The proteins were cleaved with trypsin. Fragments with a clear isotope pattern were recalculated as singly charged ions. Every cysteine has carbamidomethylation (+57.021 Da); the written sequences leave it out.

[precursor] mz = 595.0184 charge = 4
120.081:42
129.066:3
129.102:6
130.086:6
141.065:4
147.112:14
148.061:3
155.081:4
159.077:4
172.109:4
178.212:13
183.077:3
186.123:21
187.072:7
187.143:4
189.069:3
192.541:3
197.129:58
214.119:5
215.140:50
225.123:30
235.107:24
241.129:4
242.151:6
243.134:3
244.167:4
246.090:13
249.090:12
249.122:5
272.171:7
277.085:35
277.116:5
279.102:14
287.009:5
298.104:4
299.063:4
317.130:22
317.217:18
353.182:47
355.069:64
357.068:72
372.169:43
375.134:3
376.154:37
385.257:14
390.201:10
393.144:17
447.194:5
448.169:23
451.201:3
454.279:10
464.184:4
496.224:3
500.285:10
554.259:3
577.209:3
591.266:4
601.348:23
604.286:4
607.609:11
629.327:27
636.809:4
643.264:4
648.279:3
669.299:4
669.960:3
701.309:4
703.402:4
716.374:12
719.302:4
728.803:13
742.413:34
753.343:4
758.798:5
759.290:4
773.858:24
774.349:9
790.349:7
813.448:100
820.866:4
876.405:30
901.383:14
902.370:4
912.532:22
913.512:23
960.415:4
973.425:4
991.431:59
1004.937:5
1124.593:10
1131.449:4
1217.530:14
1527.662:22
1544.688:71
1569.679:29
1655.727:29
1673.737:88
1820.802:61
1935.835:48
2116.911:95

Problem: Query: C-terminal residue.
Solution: Lysine, written K.

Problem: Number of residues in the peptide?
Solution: The peptide is 20 residues long.

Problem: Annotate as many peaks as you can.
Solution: 120.081 = Imm-F, 129.102 = y1-H2O, 130.086 = y1-NH3, 147.112 = y1, 159.077 = AD-CO internal, 187.072 = AD internal, 215.140 = a2, 225.123 = b2-H2O, 242.151 = LQ internal, 243.134 = b2, 249.122 = FE-CO internal, 277.116 = FE internal, 317.217 = y3, 353.182 = b3-H2O, 454.279 = y4, 496.224 = y8²⁺, 601.348 = y5, 607.609 = y15³⁺, 716.374 = y6, 876.405 = y7, 973.425 = y8-H2O, 991.431 = y8, 1217.530 = y10, 1527.662 = y13-NH3, 1544.688 = y13, 1655.727 = y14-H2O, 1673.737 = y14, 1820.802 = y15, 1935.835 = y16, 2116.911 = y18-H2O

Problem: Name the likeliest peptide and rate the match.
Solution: ELQADFEGRNPEDCDFHGIK
Confidence: high

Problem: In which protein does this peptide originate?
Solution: Protein BCCIP homolog (LOC113494719, A0A7E5VKX2, Trichoplusia ni), residues 41 to 60; the same sequence is also encoded elsewhere (other genes: 1).